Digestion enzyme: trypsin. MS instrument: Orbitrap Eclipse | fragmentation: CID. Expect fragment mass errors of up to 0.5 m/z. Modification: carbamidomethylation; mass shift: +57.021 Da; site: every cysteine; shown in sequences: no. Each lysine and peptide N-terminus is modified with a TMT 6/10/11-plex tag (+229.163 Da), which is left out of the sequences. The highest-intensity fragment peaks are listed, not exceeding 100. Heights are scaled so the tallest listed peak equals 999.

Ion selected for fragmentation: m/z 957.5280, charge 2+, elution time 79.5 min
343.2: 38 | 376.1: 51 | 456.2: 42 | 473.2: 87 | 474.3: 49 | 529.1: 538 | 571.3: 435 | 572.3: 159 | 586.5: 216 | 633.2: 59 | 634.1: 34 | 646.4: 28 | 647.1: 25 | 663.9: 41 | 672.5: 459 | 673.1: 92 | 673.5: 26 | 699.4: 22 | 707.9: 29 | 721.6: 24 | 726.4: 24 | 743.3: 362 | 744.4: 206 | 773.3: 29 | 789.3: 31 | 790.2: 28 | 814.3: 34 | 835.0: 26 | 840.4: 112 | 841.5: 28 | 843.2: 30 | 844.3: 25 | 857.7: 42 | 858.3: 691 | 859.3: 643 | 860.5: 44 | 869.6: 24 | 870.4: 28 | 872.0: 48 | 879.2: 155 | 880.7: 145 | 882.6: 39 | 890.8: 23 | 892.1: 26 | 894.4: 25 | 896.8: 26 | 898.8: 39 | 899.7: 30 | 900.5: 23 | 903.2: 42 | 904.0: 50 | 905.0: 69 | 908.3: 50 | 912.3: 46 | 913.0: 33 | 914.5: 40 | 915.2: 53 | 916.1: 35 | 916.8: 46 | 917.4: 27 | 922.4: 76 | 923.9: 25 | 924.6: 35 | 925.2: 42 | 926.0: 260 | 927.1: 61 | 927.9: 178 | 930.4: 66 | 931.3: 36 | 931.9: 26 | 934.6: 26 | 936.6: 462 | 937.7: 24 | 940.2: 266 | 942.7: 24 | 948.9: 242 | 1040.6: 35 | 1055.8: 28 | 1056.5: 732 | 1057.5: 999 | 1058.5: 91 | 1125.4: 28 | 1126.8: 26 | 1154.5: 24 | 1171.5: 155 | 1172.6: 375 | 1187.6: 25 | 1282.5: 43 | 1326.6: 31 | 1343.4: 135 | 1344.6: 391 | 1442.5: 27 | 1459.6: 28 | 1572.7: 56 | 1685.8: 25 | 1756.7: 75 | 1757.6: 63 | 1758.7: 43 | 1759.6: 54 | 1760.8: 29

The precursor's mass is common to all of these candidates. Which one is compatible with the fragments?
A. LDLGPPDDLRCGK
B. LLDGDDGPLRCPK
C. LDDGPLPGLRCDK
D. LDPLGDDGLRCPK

B = LLDGDDGPLRCPK. Ion types: b and y; matched: 6 for A, 18 for B, 5 for C and 8 for D.

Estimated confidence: 0.99
Assignments:
1056.5  y7
858.3  b6
529.1  y7++
672.5  y10++
571.3  b3
743.3  b5
586.5  y8++
744.4  b5 iso1
572.3  b3 iso1
1171.5  y8
1343.4  y10
840.4  b6-H2O
473.2  y2
633.2  y3
376.1  y1
343.2  b1
789.3  y4
1326.6  y10-NH3
841.5  b6-H2O iso1
1125.4  b9
1154.5  y8-NH3